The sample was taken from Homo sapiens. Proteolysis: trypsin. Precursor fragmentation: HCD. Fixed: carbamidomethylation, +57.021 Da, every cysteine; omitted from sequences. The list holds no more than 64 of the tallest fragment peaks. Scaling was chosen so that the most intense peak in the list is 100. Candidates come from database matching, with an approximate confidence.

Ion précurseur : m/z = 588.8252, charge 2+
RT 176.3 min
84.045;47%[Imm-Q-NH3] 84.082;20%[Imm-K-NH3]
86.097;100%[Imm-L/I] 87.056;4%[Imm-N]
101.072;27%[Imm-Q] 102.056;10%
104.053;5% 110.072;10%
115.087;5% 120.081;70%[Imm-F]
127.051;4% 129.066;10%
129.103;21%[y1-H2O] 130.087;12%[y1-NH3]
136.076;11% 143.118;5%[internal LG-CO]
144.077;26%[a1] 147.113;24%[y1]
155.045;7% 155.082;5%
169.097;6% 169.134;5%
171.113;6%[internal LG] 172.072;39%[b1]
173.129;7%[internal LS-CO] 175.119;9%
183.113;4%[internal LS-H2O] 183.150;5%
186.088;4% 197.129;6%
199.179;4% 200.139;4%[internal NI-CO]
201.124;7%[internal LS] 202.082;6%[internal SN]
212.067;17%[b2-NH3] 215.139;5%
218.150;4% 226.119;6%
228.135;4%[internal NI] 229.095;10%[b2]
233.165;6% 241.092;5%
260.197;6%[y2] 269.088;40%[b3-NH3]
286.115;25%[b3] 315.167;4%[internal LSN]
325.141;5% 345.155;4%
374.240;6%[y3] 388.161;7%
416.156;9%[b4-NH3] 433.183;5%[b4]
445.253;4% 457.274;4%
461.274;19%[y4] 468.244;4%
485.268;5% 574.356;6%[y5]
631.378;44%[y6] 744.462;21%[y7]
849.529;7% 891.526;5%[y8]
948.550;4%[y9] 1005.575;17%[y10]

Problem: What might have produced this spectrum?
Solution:
  [Carbamyl]-QGGFLGLSNIK: 0.99

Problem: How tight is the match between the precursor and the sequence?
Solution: Theory gives m/z 588.8222; the error is then +5.1 ppm.

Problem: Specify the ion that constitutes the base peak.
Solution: The ion observed at m/z 86.097 is Imm-L/I. It represents the immonium ion of leucine or isoleucine.

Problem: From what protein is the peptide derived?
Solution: Mucin-1 (MUC1, P15941), residues 1083 to 1093.